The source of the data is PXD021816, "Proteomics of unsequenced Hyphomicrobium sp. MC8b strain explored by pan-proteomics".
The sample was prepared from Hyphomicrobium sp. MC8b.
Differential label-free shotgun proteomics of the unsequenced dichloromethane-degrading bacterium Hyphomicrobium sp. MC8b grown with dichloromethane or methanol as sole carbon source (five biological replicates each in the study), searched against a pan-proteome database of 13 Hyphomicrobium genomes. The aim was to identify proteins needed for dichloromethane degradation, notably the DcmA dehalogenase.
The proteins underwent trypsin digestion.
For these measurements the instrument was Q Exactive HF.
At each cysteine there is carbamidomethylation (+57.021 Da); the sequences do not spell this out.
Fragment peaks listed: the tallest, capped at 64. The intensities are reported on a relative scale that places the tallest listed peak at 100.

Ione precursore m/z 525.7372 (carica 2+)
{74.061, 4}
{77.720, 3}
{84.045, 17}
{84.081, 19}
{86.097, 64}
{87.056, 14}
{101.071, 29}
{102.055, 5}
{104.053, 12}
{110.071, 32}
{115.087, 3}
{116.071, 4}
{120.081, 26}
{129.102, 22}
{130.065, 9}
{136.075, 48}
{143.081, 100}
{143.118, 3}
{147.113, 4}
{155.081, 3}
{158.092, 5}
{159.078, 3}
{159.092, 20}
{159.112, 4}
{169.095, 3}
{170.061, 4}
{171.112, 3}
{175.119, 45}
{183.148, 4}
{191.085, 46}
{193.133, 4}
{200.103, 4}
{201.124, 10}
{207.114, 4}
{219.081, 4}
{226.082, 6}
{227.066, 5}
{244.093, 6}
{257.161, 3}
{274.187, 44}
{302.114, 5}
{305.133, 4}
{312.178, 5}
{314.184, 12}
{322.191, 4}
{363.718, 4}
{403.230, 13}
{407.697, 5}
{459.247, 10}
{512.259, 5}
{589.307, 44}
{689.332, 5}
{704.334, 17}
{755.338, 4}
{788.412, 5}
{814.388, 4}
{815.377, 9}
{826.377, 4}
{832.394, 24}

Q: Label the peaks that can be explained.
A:
imm. E-H2O 84.05
imm. Q 101.07
imm. E 102.06
imm. M 104.05
y1-NH3 158.09
imm. W 159.09
y1 175.12
a2 191.09
b2 219.08
y2-NH3 257.16
y2 274.19
y3 403.23
y6-H2O++ 407.70
y4 589.31
y5 704.33
y6-H2O 814.39
y6 832.39

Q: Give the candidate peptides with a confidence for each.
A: SMQDWEVR, firm